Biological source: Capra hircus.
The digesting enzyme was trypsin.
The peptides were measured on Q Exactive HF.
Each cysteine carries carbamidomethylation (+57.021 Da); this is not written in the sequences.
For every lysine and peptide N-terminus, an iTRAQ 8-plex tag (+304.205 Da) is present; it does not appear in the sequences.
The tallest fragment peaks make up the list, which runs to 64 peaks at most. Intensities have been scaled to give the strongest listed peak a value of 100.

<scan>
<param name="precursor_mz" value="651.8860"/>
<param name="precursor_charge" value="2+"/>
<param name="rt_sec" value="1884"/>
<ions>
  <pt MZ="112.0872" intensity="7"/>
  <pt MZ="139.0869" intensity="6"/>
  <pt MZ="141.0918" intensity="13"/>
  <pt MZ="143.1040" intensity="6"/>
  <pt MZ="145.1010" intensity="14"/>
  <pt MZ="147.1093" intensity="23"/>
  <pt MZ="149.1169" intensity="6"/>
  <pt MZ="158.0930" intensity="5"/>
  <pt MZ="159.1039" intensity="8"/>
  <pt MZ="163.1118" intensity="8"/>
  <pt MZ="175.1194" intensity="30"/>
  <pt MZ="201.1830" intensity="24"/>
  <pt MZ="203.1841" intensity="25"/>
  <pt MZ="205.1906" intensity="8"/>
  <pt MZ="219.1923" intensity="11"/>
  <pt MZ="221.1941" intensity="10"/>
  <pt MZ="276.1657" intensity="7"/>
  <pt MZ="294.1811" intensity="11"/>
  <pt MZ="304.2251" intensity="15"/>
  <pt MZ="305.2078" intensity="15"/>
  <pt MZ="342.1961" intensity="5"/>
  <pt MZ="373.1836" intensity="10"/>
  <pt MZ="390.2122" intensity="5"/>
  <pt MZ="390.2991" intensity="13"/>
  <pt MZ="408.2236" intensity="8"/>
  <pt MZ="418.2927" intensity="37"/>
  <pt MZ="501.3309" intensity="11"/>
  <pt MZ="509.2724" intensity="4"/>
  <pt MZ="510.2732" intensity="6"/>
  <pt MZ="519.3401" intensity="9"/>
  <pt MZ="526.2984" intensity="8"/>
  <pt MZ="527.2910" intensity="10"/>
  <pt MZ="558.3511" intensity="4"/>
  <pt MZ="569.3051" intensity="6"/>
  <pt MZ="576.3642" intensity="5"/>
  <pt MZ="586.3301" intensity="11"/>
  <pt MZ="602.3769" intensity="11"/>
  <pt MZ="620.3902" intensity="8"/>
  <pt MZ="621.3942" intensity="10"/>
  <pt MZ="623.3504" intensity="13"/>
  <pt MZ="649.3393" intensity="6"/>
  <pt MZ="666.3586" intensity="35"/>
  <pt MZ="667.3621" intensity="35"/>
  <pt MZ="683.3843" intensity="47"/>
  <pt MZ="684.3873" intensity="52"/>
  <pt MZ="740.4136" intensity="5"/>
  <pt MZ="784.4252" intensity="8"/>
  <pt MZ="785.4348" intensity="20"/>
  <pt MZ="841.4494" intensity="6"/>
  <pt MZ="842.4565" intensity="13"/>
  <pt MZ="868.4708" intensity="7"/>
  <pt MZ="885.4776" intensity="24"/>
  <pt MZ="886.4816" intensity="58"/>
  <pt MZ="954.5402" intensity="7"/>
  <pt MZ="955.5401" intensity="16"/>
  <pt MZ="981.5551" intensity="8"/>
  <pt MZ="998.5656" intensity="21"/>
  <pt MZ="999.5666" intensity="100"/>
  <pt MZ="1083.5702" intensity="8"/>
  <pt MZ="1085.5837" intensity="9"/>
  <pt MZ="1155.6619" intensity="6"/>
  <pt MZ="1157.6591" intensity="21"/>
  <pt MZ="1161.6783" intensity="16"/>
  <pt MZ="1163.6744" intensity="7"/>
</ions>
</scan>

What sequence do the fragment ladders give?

Neutral mass 1301.757 Da (precursor m/z 651.8860, 2+).

y ladder, read from the C-terminal end, beginning with water plus a proton (19.018):
y1 175.1194: +156.1016 = R
y2 276.1657: +101.0463 = T
y3 390.2122: +114.0465 = N
y5 586.3301: +196.1179 = maybe P + V; order not shown
y6 683.3843: +97.0542 = P
y7 784.4252: +101.0409 = T
y8 885.4776: +101.0524 = T
How far from the last y ion to MH+? 417.29 = L/I with the terminal +304.21

b series | from N-terminus | start H+ (1.007):
b1 418.2927: +417.2854 = L/I with the terminal +304.21
b2 519.3401: +101.0474 = T
b3 620.3902: +101.0501 = T

So far the sequence reads LTTP(196.1179 Da)NTR, with masses in place of the unread parts. Leu and Ile weigh the same, so both are written L.

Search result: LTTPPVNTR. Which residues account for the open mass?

PV weighs 196.121, for the gap of 196.1179.
Whole peptide: calculated 1301.761 Da, measured 1301.757.

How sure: 0.99
Fragment matches: 112.0872 imm. R-NH3 | 158.0930 y1-NH3 | 175.1194 y1 | 276.1657 y2 | 294.1811 int PPV | 342.1961 y6^2+ | 373.1836 y3-NH3 | 390.2122 y3 | 390.2991 a1 | 408.2236 int PPVN | 418.2927 b1 | 501.3309 b2-H2O | 509.2724 int PPVNT | 519.3401 b2 | 569.3051 y5-NH3 | 586.3301 y5 | 602.3769 b3-H2O | 620.3902 b3 | 666.3586 y6-NH3 | 683.3843 y6 | 784.4252 y7 | 885.4776 y8